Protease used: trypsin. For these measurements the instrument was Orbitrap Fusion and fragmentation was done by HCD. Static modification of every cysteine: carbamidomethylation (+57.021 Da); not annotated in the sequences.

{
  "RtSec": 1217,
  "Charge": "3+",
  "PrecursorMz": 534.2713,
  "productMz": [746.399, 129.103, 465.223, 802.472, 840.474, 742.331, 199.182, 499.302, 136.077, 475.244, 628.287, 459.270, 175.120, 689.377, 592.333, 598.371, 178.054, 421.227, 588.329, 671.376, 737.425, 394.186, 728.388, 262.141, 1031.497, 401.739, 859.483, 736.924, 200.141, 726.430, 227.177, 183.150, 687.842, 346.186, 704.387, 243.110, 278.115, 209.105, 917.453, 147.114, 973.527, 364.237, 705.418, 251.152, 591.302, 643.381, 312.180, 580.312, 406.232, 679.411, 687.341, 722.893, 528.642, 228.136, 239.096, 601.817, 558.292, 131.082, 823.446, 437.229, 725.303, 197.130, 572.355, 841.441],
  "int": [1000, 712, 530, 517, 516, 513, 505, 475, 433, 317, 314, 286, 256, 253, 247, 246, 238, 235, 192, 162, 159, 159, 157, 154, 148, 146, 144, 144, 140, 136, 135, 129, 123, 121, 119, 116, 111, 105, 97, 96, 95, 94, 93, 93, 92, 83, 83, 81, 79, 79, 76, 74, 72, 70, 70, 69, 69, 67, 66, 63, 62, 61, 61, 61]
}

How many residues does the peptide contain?
Its length is 14 residues.

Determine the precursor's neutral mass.
The calculation (m/z − 1.00728) × 3 returns 1599.792 Da.

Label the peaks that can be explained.
175.12 y1 +R, 312.18 y2 +H, 475.24 y3 +Y, 588.33 y4 +I, 689.38 y5 +T, 746.40 y6 +G, 859.48 y7 +I, 973.53 y8 +N, 209.11 b2 +HA, 394.19 b4 +NA, 465.22 b5 +A, 628.29 b6 +Y, 742.33 b7 +N, 728.39 y6-H2O, 725.30 b7-NH3, 437.23 a5, 136.08 imm. Y

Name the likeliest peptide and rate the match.
HANAAYNIGTIYHR
Chance of being right: 0.99

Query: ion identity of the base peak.
m/z: 746.399 | Ion: y6 | Description: the last 6 residues (GTIYHR), charge 1+

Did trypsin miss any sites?
None were missed.

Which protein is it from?
Uncharacterized protein (kustc0695, Q1PW29, Kuenenia stuttgartiensis), residues 325 to 338 (not unique: other genes encoding it, 1).